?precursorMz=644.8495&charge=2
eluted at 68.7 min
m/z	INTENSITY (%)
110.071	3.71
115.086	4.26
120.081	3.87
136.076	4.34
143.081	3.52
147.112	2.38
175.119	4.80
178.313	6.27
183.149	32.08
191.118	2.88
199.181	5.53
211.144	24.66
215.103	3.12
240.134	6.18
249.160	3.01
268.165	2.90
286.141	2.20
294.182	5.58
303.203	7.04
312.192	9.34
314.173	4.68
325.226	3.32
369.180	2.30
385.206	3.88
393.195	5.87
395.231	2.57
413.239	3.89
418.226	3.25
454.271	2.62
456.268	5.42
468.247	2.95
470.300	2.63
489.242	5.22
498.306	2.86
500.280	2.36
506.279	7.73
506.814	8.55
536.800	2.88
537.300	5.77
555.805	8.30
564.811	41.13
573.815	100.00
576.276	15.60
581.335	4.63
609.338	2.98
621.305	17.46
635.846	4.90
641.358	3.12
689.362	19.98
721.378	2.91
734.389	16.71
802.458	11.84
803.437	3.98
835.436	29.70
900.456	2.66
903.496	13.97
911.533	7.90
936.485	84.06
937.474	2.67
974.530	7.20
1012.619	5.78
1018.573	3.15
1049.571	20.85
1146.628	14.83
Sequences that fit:
- AAPLTTLDLSMR 99%
Modifications: none; Formula: C55H97N15O18S; Calculated mass: 1287.6857 Da; Intensity explained: 69%; Backbone bonds with an ion: 10 of 11; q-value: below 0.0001; Residues the ladder does not order: S10-M11
Ions assigned: 115.086 -> a(2); 143.081 -> b(2); 175.119 -> y(1); 183.149 -> internal PL-CO; 211.144 -> internal PL; 240.134 -> b(3); 294.182 -> internal PLT-H2O; 312.192 -> internal PLT; 393.195 -> y(3); 413.239 -> internal PLTT; 418.226 -> y(7)^2; 454.271 -> b(5); 489.242 -> y(4)-NH3; 506.279 -> y(4); 537.300 -> b(6)-H2O; 564.811 -> y(10)-H2O^2; 573.815 -> y(10)^2; 609.338 -> y(11)^2; 621.305 -> y(5); 635.846 -> precursor-H2O^2; 641.358 -> internal PLTTLD; 734.389 -> y(6); 835.436 -> y(7); 936.485 -> y(8); 1049.571 -> y(9); 1146.628 -> y(10)

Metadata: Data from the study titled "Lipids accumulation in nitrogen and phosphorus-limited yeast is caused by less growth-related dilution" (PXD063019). Organisms in this study: Yarrowia lipolytica and Rhodotorula toruloides. Sample conditions: strain: IFO0880; material: cells; method: label-free data-dependent acquisition, Orbitrap Fusion Lumos. The proteins underwent trypsin digestion. The peptide ions were fragmented by HCD.